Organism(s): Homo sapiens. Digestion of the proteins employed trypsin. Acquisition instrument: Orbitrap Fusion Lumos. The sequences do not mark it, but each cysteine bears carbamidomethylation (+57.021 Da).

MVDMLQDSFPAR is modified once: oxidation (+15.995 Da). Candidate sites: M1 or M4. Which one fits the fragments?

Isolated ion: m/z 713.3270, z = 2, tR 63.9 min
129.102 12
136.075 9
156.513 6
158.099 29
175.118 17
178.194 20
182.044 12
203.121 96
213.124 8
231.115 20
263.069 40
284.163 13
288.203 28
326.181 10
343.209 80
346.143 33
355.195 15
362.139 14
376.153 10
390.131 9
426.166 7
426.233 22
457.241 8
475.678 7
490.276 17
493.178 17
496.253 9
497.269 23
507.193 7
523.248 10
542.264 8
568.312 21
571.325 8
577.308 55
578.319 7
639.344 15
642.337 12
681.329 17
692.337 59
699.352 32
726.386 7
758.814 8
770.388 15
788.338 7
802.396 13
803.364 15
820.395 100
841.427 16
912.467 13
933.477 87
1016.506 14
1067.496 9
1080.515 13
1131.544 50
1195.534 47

The site is M4, that is, MVDM(ox)LQDSFPAR. ion(s): b2 at 231.115, b3 at 346.143 and y10 at 1195.534 | fits: M4 | does not fit: M1.

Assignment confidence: secure, 99%
Explained peaks: y7 (820.395) | a2 (203.121) | y8 (933.477) | y3 (343.209) | y6 (692.337) | y5 (577.308) | y10-CH4SO (1131.544) | y10 (1195.534) | internal-DM(ox) (263.069) | b3 (346.143) | b2 (231.115) | y4 (490.276) | b4 (493.178) | y1 (175.118) | prec-CH4SO 2+ (681.329) | y7-NH3 (803.364) | internal-VDM(ox) (362.139) | y9 (1080.515) | y3-NH3 (326.181) | internal-DM(ox)L (376.153) | b5-CH4SO (542.264)